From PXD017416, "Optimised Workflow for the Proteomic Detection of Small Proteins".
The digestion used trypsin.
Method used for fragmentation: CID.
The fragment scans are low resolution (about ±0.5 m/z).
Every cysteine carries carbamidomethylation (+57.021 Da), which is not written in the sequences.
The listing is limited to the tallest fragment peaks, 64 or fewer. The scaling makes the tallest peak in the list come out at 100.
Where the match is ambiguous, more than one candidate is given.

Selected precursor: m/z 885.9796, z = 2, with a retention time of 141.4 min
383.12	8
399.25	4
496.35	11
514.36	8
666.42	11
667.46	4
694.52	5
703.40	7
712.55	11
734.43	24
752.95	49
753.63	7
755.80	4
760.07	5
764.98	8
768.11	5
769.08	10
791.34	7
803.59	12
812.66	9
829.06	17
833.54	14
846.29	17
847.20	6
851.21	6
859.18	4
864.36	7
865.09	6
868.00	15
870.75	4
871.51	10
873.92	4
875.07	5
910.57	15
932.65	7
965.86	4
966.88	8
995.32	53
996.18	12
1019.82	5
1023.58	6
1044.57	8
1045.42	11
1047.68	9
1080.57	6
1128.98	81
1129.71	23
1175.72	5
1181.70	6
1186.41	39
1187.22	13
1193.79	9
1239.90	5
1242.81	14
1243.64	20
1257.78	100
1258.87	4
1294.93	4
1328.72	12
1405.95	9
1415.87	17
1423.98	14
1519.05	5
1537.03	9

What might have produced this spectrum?
* ELLSAPLDVVRTELSE (confidence 0.99)

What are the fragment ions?
b5-H2O (496.35), b5 (514.36), b13²⁺ (712.55), y6 (734.43), y14²⁺ (764.98), b14²⁺ (769.08), b15²⁺ or y15-H2O²⁺ (812.66), y7 (833.54), a9 (910.57), y8 (932.65), y9 (1047.68), b11-H2O (1175.72), b11 (1193.79), y11 (1257.78), y11 isotope (1258.87), b12 (1294.93), y12 (1328.72), b13-H2O (1405.95), y13 (1415.87), b13 (1423.98), b14-H2O (1519.05), b14 (1537.03)

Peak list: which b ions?
b5, b11, b12, b13 and b14.

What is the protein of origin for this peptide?
Putative monooxygenase YcnE (ycnE, P94425), residues 80 to 95.